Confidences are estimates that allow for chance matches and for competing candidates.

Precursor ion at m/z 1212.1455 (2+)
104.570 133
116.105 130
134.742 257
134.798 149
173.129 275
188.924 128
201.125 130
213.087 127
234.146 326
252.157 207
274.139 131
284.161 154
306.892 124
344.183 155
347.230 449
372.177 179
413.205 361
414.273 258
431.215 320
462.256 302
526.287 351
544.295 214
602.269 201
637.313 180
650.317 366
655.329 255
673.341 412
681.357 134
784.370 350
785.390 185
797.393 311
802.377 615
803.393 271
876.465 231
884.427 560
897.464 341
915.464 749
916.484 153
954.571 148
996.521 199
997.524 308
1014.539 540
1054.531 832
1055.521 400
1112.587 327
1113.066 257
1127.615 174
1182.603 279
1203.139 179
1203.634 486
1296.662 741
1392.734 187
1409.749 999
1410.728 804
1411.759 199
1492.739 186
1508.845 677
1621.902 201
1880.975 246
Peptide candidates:
1. SLTELEELVINKGLSFGMDLSK | 99%
Modified residues: none; Precursor mass error: +4.1 ppm; Intensity explained: 65%; Backbone bonds with an ion: 16 of 21; Species: Cellulophaga lytica; Order taken from the database: S1-L2, T3-E4, G13-L14, G17-M18, S21-K22
Fragment ions: 173.13 a2, 201.13 b2, 234.15 y2, 284.16 b3-H2O, 344.18 internal LTE, 347.23 y3, 372.18 internal ELE, 413.21 b4-H2O, 431.22 b4, 462.26 y4, 526.29 b5-H2O, 544.30 b5, 650.32 y6, 655.33 b6-H2O, 673.34 b6, 784.37 b7-H2O, 797.39 y7, 802.38 b7, 884.43 y8, 897.46 b8-H2O, 915.46 b8, 996.52 b9-H2O, 1014.54 b9, 1054.53 y10, 1127.62 b10, 1182.60 y11, 1203.14 precursor-H2O++, 1203.63 precursor-NH3++, 1296.66 y12, 1392.73 y13-NH3, 1409.75 y13, 1621.90 y15

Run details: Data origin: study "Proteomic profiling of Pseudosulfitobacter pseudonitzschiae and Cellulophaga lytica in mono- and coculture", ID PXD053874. Species in the dataset: Cellulophaga lytica and Pseudosulfitobacter pseudonitzschiae. Sample details: material: cells from agar colonies; medium: RMAR agar (1.2% agar). For digestion, trypsin was used. The instrument in this experiment was Orbitrap Exploris 480; ions were fragmented by HCD.